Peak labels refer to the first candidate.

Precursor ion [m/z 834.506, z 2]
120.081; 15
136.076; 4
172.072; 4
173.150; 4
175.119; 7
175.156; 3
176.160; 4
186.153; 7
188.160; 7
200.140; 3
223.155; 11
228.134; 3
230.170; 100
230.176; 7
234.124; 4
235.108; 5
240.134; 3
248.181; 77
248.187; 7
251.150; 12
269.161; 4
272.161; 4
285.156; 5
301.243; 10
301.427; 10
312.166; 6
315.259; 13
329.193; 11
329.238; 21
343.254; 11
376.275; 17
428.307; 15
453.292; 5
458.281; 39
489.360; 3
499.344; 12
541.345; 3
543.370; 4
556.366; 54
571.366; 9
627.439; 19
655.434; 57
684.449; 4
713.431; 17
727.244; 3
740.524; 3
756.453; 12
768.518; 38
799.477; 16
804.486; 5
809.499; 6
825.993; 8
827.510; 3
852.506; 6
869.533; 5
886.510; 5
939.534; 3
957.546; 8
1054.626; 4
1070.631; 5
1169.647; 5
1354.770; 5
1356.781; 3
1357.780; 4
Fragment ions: y1 at 175.119; y3 at 329.193; y8 at 869.533; b1 at 343.254; b2 at 458.281; b3 at 571.366; b4 at 684.449; b5 at 799.477; b6 at 886.510; b7 at 957.546; b8 at 1070.631; y3-NH3 at 312.166; y8-NH3 at 852.506; b7-H2O at 939.534; a1 at 315.259; a3 at 543.370; prec-NH3++ at 825.993; SAL internal at 272.161; intact tag at 230.170
Plausible peptides:
1) [TMT6plex]-IDILDSALLRPGR (99%)
Monoisotopic mass: 1666.9933 Da | Matched intensity: 33% | Bond coverage: 10 of 12 | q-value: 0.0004 | Source protein: 26S proteasome regulatory subunit 8 (Psmc5, P62196) | Species: Mus musculus

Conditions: Organism of origin: Mus musculus. Experimental condition: run type: fraction series; material: hippocampus; time: 12 months of age; extract: RIPA-insoluble fraction (8 M urea, 2% SDS); tmt mix: wild type and N40K transgenic; fraction: 29. Digestion of the proteins employed trypsin. The instrument in this experiment was Q Exactive HF; ions were fragmented by HCD.